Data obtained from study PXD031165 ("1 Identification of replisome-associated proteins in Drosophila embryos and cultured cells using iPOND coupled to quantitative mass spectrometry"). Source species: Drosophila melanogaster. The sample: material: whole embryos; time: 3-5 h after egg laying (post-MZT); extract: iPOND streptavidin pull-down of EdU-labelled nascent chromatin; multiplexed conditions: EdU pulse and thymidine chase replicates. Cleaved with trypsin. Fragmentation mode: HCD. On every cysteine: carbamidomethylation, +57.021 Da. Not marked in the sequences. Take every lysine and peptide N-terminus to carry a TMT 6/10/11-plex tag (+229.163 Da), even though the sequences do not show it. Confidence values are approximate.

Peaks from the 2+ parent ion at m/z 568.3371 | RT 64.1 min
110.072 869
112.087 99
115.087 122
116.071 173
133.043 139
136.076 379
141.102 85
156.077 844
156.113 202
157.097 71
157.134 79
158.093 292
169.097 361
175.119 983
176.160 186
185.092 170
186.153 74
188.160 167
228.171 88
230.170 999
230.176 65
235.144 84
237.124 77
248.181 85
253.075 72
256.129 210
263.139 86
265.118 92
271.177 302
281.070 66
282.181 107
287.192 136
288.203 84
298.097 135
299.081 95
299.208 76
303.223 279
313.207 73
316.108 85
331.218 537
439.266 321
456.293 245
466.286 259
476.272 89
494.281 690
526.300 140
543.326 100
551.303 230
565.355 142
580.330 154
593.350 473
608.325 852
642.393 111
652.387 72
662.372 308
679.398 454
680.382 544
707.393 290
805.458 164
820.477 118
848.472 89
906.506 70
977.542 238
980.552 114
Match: TYVSPALR
Conf.: 0.99
Modified residues: only the fixed ones
Elemental formula: C49[13C]4H87N12[15N]O14
Precursor error: -0.3 ppm
Intensity explained: 58%
Cleavages seen: 6 of 7
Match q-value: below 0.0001
Ion assignments:
110.072 869 none
112.087 99 immonium R-NH3
115.087 122 none
116.071 173 none
133.043 139 none
136.076 379 immonium Y
141.102 85 internal PA-CO
156.077 844 none
156.113 202 none
157.097 71 internal SP-CO
157.134 79 none
158.093 292 y1-NH3
169.097 361 internal PA
175.119 983 y1
176.160 186 none
185.092 170 internal SP
186.153 74 none
188.160 167 none
228.171 88 none
230.170 999 cleaved tag
230.176 65 none
235.144 84 internal YV-CO
237.124 77 none
248.181 85 none
253.075 72 none
256.129 210 internal SPA
263.139 86 internal YV
265.118 92 none
271.177 302 y2-NH3
281.070 66 none
282.181 107 internal PAL
287.192 136 none
288.203 84 y2
298.097 135 none
299.081 95 none
299.208 76 none
303.223 279 a1
313.207 73 none
316.108 85 none
331.218 537 b1
439.266 321 y4-NH3
456.293 245 y4
466.286 259 a2
476.272 89 b2-H2O
494.281 690 b2
526.300 140 y5-NH3
543.326 100 y5
551.303 230 none
565.355 142 a3
580.330 154 none
593.350 473 b3
608.325 852 none
642.393 111 y6
652.387 72 a4
662.372 308 b4-H2O
679.398 454 none
680.382 544 b4
707.393 290 none
805.458 164 y7
820.477 118 a6
848.472 89 b6
906.506 70 none
977.542 238 none
980.552 114 none